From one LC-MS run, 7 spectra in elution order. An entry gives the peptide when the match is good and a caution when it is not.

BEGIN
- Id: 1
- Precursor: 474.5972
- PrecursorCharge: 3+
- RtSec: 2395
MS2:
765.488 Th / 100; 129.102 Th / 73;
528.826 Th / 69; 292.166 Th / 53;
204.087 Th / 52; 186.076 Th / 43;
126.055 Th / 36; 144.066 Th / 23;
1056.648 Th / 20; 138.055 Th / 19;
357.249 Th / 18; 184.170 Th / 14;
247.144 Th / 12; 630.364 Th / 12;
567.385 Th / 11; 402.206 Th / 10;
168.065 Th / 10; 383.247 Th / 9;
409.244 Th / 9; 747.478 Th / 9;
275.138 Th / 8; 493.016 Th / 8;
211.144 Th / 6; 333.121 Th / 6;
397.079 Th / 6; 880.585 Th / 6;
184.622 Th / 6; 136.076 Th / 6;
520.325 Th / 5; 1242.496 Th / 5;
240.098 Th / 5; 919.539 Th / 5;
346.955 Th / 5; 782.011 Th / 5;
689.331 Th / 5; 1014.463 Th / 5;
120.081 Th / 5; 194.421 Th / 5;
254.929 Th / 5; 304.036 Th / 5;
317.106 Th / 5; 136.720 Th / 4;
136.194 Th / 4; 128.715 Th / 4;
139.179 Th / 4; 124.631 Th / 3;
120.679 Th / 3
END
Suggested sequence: no confident match

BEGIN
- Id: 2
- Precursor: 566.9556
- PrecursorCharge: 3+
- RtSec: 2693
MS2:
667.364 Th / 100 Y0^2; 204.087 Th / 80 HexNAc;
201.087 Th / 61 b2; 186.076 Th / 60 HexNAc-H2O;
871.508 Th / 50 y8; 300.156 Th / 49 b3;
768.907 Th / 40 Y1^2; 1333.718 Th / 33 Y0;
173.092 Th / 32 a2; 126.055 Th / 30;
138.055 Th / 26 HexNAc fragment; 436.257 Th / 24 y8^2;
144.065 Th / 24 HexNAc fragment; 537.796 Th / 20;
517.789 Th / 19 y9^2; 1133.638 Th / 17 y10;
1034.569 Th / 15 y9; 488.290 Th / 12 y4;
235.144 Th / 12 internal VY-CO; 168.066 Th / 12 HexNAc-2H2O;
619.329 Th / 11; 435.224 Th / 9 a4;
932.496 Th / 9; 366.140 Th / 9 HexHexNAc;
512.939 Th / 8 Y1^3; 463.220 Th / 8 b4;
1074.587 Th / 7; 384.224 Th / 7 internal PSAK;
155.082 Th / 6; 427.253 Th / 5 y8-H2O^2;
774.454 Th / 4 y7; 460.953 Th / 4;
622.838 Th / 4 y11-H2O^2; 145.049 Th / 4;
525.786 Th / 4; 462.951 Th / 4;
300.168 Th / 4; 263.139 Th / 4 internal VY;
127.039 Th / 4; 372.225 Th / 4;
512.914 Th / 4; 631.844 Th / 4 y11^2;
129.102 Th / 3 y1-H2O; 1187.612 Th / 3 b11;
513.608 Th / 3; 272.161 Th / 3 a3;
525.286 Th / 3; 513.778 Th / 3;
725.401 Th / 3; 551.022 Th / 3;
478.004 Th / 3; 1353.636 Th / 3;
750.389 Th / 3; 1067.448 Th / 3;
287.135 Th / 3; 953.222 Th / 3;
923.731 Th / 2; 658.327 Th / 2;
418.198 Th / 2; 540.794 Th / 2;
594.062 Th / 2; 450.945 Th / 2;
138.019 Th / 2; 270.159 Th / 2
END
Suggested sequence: AEVYPS(O-HexNAc1Hex1)AKPMIK
Confidence: very likely, 90%

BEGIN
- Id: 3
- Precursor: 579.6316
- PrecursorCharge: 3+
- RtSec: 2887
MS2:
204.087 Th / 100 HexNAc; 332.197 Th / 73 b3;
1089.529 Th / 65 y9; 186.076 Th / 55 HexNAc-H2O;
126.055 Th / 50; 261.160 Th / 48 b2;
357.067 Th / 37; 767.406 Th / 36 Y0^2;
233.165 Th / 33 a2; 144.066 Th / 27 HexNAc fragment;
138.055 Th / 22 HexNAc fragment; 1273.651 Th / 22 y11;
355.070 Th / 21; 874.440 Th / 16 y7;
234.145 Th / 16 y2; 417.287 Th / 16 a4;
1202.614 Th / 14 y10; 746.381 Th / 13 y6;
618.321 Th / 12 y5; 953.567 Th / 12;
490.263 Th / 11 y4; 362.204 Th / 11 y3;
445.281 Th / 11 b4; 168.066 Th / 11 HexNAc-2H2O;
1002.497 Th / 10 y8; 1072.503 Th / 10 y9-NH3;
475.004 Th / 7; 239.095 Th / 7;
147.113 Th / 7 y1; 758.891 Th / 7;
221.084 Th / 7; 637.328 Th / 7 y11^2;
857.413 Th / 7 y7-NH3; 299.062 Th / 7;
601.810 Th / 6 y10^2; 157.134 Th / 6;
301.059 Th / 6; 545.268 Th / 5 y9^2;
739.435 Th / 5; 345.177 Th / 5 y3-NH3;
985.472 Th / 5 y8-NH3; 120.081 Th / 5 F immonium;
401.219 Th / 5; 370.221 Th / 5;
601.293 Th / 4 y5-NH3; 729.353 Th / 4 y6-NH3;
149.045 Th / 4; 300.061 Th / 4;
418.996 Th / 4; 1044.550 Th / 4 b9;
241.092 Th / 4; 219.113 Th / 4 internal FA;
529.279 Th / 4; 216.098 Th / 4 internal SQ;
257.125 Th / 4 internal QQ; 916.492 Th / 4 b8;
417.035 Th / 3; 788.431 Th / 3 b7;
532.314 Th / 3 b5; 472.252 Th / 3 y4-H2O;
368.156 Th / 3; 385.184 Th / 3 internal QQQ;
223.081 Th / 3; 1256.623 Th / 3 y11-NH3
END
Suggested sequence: IFAISQQQQQQSK with O-linked sugar of composition HexNAc1 (+203.079 Da) (unlocalised)
Confidence: very likely, 90%

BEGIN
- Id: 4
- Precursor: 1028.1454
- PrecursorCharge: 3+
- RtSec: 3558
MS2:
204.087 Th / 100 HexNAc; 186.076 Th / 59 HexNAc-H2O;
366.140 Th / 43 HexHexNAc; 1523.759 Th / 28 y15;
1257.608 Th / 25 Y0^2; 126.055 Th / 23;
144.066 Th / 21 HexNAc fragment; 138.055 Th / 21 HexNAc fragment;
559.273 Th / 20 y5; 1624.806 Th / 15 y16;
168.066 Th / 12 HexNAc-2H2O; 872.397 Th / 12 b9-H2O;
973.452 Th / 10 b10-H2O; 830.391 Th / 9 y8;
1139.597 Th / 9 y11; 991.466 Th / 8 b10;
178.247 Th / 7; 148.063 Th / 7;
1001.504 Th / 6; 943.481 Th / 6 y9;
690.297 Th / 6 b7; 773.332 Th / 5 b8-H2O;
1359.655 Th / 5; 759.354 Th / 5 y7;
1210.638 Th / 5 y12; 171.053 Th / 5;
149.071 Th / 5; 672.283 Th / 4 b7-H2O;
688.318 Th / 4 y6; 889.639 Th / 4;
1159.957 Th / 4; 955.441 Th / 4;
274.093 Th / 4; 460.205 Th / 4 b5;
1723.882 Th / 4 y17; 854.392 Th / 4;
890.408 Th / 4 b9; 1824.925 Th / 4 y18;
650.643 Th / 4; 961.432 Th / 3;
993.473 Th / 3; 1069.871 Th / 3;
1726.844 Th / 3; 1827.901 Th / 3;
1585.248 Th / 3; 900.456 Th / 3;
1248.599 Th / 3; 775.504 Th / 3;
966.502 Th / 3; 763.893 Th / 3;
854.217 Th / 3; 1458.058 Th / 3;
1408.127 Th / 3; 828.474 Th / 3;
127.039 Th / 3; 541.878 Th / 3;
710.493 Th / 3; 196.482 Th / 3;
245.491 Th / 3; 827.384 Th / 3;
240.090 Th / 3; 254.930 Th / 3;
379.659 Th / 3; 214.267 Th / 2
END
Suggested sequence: TETGATETVTPSEAPVLAAEPEADK + O-linked sugar of composition HexNAc2Hex1 (+568.212 Da) (site open)
Confidence: very likely, 90%

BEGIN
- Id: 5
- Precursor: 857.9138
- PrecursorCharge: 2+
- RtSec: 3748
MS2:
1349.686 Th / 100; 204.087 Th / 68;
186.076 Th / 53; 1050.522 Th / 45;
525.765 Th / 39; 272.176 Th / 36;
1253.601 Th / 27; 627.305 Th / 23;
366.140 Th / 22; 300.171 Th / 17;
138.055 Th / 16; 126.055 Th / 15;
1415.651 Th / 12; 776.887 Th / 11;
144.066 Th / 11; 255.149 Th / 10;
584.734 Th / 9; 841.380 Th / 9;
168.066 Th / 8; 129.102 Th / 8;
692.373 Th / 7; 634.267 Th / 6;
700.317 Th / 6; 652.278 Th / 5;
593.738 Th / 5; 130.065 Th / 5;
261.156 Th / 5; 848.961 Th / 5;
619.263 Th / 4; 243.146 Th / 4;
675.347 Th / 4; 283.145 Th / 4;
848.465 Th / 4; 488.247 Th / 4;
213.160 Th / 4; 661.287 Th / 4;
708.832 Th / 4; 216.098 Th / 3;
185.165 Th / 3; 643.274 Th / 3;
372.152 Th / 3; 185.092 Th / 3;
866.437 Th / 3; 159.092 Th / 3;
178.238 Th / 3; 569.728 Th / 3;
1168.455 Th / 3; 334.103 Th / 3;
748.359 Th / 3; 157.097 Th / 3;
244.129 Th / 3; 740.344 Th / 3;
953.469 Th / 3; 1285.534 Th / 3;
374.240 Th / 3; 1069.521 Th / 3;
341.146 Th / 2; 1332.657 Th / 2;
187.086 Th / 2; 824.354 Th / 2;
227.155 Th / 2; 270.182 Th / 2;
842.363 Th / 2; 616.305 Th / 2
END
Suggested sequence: unidentified

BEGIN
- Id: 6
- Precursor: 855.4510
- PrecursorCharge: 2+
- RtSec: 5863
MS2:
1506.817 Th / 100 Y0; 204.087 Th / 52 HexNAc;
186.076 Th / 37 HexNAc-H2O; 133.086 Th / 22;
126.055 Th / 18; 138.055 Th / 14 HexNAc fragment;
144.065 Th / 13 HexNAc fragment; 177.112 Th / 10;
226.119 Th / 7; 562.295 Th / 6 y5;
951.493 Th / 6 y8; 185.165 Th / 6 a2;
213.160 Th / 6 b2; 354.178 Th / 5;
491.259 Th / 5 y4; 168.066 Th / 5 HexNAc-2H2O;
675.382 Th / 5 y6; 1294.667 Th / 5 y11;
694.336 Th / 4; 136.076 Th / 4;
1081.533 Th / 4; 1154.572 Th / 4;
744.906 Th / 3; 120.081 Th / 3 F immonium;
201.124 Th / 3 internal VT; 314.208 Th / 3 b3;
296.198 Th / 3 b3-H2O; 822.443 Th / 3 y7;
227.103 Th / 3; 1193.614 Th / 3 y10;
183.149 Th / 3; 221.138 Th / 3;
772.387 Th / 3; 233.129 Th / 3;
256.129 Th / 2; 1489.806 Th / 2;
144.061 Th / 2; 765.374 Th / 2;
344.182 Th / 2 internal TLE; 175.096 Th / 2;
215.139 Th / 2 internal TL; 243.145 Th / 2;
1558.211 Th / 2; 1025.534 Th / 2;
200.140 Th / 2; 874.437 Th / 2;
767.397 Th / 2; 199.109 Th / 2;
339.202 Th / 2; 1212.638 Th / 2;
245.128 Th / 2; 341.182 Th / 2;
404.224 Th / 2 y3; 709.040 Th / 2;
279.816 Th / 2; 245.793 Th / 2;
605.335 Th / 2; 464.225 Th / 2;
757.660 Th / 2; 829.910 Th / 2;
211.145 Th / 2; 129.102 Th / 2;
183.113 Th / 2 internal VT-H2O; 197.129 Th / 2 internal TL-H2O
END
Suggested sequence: LVTLEEFLASTQR + O-linked sugar of composition HexNAc1 (+203.079 Da) (site open)
Confidence: very likely, 90%

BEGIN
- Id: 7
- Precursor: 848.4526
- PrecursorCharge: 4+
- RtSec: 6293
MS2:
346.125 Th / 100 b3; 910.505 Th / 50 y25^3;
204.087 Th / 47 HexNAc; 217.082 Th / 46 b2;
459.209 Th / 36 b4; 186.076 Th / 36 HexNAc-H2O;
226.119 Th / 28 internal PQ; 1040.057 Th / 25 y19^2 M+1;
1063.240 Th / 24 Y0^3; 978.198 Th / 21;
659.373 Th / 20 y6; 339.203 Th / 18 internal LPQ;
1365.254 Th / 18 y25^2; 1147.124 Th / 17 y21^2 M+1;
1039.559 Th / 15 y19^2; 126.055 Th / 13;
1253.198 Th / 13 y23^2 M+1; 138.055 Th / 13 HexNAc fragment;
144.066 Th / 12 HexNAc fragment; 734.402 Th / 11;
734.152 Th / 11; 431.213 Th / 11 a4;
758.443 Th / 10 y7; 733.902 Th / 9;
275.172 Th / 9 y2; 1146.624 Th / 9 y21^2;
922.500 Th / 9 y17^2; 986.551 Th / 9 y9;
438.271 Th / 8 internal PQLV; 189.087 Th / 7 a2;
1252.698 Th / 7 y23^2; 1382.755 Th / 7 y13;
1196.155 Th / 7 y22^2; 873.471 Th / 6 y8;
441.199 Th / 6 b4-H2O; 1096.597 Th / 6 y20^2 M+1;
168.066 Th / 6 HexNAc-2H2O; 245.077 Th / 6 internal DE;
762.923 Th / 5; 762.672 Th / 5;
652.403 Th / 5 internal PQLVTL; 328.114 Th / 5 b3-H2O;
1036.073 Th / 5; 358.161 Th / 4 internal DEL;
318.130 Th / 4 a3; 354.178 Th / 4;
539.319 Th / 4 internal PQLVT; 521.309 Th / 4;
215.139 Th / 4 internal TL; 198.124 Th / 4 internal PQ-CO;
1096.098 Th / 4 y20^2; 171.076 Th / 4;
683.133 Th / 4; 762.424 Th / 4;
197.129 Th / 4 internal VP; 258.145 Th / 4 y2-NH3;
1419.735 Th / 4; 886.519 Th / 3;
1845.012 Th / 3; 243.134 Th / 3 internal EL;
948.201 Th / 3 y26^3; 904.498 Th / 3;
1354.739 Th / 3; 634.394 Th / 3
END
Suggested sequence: TDELPQLVTLPHPNLHGPEILDVPSTVQK with O-linked sugar of composition HexNAc1 (+203.079 Da); the site is not settled
Confidence: very likely, 90%

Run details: Organism of origin: Homo sapiens. Recorded for this sample: run type: fraction series; strain: N/TERT-1 keratinocytes; material: cells; medium: Keratinocyte Serum-free Medium; extract: Jacalin LWAC O-GalNAc glycopeptide enrichment after neuraminidase; fraction: high pH fraction 4. Enzyme used for proteolysis: trypsin. The measurements were made on Orbitrap Fusion Lumos.